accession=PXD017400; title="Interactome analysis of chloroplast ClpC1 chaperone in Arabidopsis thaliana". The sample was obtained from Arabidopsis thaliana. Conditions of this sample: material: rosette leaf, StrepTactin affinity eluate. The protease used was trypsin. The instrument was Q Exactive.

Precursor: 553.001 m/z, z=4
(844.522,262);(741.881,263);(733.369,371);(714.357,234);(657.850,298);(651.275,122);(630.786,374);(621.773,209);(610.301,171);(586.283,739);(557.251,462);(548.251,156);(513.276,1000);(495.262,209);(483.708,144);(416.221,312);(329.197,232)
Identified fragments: 329.197: y3; 416.221: y4; 513.276: y5; 714.357: y7; 483.708: y9++; 557.251: y10++; 630.786: y11++; 586.283: b5; 495.262: y5-H2O; 610.301: y6-NH3; 548.251: y10-H2O++; 621.773: y11-H2O++
ID: NKDDIFSEFFEVSNPSGPR with an aluminium ion in place of three protons (+23.958 Da); the site is not settled
Est. probability: 0.40